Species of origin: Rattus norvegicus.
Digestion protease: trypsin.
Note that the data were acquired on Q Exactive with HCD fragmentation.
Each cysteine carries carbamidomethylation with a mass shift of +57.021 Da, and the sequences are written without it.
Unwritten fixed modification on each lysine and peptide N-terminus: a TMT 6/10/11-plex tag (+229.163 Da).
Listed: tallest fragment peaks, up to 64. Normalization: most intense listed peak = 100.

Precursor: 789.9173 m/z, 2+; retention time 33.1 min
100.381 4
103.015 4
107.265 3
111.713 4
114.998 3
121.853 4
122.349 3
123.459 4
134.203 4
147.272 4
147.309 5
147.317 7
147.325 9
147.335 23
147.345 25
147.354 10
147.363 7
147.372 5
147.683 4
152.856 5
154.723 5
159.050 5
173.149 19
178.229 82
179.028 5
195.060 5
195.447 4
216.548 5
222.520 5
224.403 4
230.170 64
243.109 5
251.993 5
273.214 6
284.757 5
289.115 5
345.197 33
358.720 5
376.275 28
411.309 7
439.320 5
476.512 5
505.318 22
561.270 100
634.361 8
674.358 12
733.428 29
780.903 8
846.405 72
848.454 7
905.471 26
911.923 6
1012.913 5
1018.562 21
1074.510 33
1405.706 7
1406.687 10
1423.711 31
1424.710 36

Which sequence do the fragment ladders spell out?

The neutral mass calculated from the precursor m/z 789.9173 and charge 2+ is 1577.820 Da.

y fragments, read from the C-terminus, starting with one water and one proton (19.018):
y1 376.275: +357.257 = K(+229.16)
y2 505.318: +129.043 = E
y3 634.361: +129.043 = E
y4 733.428: +99.067 = V
y5 848.454: +115.026 = D
y6 905.471: +57.017 = G
y7 1018.562: +113.091 = L/I
Last y ion to whole peptide (MH+): 560.27 = an open gap

b series, read from the N-terminus, beginning at a proton (1.007):
b1 345.197: +344.190 = D with the terminal +229.16
b3 561.270: +216.073 = a gap (could be D + T, or E + S, in either order)
b4 674.358: +113.088 = L/I
b6 846.405: +172.047 = a gap (could be D + G, in either order)
b8 1074.510: +228.105 = a gap (could be D + L/I, or E + V, or M + P, or N + N, in either order)
Beyond the last b ion, up to the whole peptide (MH+, less water): 486.31 = a gap (could be E + K(+229.16), in either order)

So far the sequence reads D<216.073>LGDVEEK, with masses in place of the unread parts. L stands for leucine or isoleucine, which have the same mass.

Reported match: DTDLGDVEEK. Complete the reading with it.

- TD: calculated 216.075, observed 216.073
Calculated mass 1577.819 Da; observed 1577.820 Da.

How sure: near certain
Interpreted peaks:
561.270,b3
846.405,b6
230.170,tag ion
345.197,b1
1074.510,b8
733.428,y4
376.275,y1
905.471,y6
505.318,y2
1018.562,y7
674.358,b4
634.361,y3
848.454,y5